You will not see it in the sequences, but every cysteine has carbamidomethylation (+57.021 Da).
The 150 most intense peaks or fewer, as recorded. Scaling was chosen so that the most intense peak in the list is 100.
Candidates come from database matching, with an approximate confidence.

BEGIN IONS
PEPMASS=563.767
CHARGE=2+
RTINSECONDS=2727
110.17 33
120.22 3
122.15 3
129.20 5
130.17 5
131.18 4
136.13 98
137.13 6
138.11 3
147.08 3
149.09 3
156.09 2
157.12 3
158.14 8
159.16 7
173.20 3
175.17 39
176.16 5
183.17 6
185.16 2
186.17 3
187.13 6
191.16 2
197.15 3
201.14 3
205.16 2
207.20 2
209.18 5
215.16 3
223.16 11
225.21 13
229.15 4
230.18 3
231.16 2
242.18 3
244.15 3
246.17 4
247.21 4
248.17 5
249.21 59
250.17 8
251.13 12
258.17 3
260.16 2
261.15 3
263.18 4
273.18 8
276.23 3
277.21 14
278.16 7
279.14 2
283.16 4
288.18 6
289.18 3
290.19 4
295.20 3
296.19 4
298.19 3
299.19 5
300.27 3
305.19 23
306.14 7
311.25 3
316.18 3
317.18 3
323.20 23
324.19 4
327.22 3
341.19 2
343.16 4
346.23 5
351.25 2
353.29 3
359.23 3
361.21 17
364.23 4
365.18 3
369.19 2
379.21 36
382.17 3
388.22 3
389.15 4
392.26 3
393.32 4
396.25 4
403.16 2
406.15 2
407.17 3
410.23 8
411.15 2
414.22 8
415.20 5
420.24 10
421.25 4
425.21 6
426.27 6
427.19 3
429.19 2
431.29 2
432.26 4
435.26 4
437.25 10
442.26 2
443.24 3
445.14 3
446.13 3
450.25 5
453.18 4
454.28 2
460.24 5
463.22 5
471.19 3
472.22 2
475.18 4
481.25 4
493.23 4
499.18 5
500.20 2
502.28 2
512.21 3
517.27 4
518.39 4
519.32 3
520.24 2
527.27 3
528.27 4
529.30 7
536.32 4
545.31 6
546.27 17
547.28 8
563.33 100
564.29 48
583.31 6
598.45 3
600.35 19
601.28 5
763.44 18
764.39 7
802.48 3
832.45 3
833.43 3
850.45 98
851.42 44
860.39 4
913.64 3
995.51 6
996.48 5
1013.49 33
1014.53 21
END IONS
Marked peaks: 175.17 -> y1, 290.19 -> y2, 437.25 -> y3, 600.35 -> y4, 763.44 -> y5, 850.45 -> y6, 1013.49 -> y7, 277.21 -> b2, 364.23 -> b3, 527.27 -> b4, 158.14 -> y1-NH3, 273.18 -> y2-NH3, 420.24 -> y3-NH3, 832.45 -> y6-H2O, 995.51 -> y7-H2O, 346.23 -> b3-H2O, 249.21 -> a2, 120.22 -> immonium F, 136.13 -> immonium Y, 421.25 -> y3-NH3 13C, 601.28 -> y4 13C, 764.39 -> y5 13C, 851.42 -> y6 13C, 1014.53 -> y7 13C
Proposed peptide: IYSYYFDR [0.99]
Modifications: none
Monoisotopic mass: 1125.5131 Da
Intensity explained: 41%
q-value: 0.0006
Protein match: Uncharacterized protein (Tb10.389.1160, Q388Z1)

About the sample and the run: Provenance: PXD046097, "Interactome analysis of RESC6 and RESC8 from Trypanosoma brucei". Material from Trypanosoma brucei was analysed. Sample conditions: strain: procyclic form 29-13; material: mitochondrial extract; extract: streptavidin pulldown of biotinylated proteins; genotype: RESC8-TurboID, RESC14 RNAi. Protein digestion was performed with trypsin. Data were collected with HCD fragmentation on Orbitrap Fusion Lumos. Fragments were measured at unit resolution, so match them within 0.5 m/z.